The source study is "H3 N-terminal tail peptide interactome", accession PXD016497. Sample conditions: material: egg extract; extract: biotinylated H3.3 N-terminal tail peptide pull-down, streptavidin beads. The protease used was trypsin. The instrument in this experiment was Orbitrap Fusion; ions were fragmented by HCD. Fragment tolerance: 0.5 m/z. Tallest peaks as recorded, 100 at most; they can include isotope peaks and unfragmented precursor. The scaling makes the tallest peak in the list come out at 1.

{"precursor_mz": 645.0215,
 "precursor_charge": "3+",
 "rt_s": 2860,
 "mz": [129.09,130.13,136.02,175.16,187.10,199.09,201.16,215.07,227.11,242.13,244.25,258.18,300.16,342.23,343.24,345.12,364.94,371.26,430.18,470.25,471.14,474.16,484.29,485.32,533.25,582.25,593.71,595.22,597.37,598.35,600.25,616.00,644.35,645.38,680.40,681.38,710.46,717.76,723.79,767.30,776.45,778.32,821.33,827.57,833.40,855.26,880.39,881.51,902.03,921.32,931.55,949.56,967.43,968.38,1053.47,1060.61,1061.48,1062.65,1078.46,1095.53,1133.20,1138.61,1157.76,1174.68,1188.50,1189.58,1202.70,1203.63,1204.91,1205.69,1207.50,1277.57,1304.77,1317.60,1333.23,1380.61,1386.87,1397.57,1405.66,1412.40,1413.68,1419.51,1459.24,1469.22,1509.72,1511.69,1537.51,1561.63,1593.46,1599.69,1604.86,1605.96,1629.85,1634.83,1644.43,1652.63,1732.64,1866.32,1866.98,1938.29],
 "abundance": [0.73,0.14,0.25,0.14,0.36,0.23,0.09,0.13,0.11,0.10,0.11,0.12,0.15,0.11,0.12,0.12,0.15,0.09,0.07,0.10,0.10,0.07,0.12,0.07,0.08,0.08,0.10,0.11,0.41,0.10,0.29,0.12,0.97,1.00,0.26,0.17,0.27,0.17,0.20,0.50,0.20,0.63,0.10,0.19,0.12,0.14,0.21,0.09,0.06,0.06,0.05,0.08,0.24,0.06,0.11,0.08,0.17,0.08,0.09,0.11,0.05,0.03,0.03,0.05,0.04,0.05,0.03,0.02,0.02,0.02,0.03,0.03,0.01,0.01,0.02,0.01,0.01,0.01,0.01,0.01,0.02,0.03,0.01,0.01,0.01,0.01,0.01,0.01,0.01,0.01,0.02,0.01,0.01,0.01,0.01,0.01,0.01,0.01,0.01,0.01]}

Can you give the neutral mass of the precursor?
First m/z − 1.00728, then × 3: 1932.043 Da.

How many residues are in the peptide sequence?
Residues: 17.

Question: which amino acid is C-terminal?
Lysine (K)

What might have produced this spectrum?
KELLLIQQSLSSTEESK (confident, 99%)

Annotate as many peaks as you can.
y6 (680.40), y7 (767.30), y8 (880.39), y9 (967.43), y10 (1095.53), b2 (258.18), b3 (371.26), b5 (597.37), b6 (710.46), b9 (1053.47), y1-H2O (129.09), y3-H2O (345.12), y4-H2O (474.16), y10-NH3 (1078.46), b8-NH3 (949.56), a3 (343.24), b4 or y9++ (484.29), b5 isotope (598.35), y8 isotope (881.51), y9 isotope (968.38)

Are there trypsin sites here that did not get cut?
1 skipped, after K1.

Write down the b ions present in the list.
b2, b3, b5, b6 and b9.

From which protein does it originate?
Huntingtin-interacting protein 1-related protein (XELAEV_18010617mg, A0A974DUG8), residues 527 to 543 (other genes whose proteins hold it: 1).